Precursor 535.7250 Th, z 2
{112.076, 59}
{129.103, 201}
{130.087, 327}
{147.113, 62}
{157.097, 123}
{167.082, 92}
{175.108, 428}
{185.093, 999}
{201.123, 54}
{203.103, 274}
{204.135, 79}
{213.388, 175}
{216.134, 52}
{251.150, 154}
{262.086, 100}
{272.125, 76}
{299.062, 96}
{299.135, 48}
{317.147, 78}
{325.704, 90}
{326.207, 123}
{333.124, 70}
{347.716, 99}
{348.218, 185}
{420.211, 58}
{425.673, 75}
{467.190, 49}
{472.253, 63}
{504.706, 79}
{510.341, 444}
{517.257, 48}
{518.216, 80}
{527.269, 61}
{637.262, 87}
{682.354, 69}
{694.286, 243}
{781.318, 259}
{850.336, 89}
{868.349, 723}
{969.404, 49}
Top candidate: TTSSGGC(+57.02)SE(+57.02)K
Confidence: 75%
Alternatives: n/a
Interpreted peaks:
129.103	y1-H2O
130.087	y1-NH3
147.113	y1
175.108	a2
185.093	b2-H2O
203.103	b2
272.125	b3-H2O
420.211	y3
425.673	y8-H2O(2+)
637.262	y5
694.286	y6
781.318	y7
850.336	y8-H2O
868.349	y8
969.404	y9

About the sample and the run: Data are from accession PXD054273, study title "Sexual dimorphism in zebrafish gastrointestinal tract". In terms of species, the sample is from Danio rerio. Label-free proteomics of the zebrafish gastrointestinal tract to identify proteins underlying sexual dimorphism in digestion, absorption and drug metabolism. Conditions of this sample: material: gastrointestinal tract. The digest was prepared with trypsin. Instrument: Q Exactive HF (fragmentation by HCD).